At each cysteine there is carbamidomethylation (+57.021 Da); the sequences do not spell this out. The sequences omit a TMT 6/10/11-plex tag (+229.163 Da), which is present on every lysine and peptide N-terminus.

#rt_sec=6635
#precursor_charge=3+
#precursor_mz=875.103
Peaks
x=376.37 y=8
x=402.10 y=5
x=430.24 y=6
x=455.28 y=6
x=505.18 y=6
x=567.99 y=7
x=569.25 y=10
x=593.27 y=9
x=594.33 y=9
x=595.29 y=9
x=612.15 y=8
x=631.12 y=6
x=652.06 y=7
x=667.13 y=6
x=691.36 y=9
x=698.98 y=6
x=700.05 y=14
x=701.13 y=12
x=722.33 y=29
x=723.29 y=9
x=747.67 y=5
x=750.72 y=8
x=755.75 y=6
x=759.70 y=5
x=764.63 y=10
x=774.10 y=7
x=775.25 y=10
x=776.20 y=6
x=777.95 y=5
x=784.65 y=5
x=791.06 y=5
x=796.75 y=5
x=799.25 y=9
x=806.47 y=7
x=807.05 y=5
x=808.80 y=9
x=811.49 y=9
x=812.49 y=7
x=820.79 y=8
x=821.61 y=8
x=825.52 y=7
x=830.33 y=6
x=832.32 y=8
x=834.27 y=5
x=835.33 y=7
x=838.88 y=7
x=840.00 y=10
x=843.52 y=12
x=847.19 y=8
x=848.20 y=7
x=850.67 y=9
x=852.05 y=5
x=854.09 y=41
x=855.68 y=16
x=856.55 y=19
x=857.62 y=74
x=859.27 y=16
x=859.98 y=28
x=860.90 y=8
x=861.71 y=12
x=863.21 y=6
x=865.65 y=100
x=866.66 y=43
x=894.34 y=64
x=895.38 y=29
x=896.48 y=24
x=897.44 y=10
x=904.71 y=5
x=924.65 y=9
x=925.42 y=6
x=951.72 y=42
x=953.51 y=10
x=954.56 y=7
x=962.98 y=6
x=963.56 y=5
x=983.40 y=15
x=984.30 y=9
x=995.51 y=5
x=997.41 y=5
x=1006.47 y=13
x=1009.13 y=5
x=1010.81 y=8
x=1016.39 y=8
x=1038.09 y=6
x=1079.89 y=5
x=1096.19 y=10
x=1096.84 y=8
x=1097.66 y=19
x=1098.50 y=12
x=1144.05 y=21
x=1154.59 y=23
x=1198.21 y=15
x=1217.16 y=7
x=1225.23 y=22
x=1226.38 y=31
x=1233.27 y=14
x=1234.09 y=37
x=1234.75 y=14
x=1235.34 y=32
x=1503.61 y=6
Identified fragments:
y6 799.25
y8 +SP 983.40
y13^2 808.80
y14^2 +N 865.65
y16^2 +GD 951.72
y18^2 +YE 1097.66
b2 +SI 430.24
b3 +Y 593.27
b4 +E 722.33
b6 +GD 894.34
b12^2 820.79
b18^2 1144.05
b19^2 +Y 1225.23
y4-H2O 595.29
b15-H2O^2 953.51
b10^2 or y5 700.05
b11^2 or y12^2 764.63
b4 isotope 723.29
b6 isotope 895.38
y8 isotope 984.30
Top candidate: SIYEGDNSFRELSPVSFQYR
Chance of being right: 99%
Molecular formula: C115[13C]4H176N29[15N]O37
Calculated monoisotopic mass: 2622.2917 Da
Intensity explained: 33%
Cleavages seen: 9 of 19
Neutral mass: 2622.287 Da
Order not shown by the fragments: S1-I2, G5-D6, S8-L12, S13-P14, V15-Q18

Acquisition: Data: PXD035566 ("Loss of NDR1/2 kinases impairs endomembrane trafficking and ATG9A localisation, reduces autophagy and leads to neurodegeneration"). Taxonomy: Mus musculus. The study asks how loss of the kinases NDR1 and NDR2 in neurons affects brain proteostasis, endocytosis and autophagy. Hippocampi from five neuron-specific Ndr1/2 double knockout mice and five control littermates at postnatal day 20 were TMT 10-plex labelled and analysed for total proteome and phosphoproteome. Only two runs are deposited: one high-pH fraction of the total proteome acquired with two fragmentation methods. Sample conditions: strain: C57BL/6J background; material: hippocampus; time: postnatal day 20; extract: total proteome (phospho-enrichment flow-through), high-pH reversed-phase fraction; tmt mix: 5 control and 5 Ndr1/2 double knockout hippocampi; fraction: high-pH fraction 4. Peptides were produced with trypsin as the protease. Tandem mass spectra were obtained on Orbitrap Eclipse by means of CID fragmentation. Low-resolution MS/MS; allow 0.5 m/z on fragment masses.